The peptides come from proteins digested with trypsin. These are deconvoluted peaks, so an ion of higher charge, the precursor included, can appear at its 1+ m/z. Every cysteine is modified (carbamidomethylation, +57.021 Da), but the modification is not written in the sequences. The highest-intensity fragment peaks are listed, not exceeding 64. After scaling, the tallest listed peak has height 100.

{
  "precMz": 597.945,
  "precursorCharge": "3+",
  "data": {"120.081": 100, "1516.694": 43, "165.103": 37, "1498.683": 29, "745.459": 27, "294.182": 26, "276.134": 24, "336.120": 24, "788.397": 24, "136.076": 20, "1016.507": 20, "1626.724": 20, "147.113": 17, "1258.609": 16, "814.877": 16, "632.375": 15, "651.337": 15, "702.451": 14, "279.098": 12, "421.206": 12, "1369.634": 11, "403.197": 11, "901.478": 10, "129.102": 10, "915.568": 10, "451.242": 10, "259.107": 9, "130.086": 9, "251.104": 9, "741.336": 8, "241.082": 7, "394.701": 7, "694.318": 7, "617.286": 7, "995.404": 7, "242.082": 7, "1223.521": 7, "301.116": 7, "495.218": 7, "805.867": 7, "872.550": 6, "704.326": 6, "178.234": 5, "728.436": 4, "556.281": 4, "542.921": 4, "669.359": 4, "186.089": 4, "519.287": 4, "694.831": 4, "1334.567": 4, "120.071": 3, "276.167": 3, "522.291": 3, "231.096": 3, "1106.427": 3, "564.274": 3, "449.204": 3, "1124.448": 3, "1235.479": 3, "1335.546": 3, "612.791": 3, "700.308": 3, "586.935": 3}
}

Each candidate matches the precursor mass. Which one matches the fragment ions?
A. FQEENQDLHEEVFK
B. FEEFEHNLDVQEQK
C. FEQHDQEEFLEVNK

Option A: FQEENQDLHEEVFK. Totals of matched b and y ions: 12 for A, 1 for B and 2 for C.

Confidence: firm
Fragment annotation: y1 = 147.113, y2 = 294.182, y4 = 522.291, y5 = 651.337, y6 = 788.397, y6++ = 394.701, y7 = 901.478, y7++ = 451.242, y8 = 1016.507, y10 = 1258.609, y12 = 1516.694, b2 = 276.134, y1-H2O = 129.102, y1-NH3 = 130.086, y9-NH3++ = 564.274, y11-H2O = 1369.634, y12-H2O = 1498.683, b2-NH3 = 259.107, internal DLHE = 495.218, imm. F = 120.081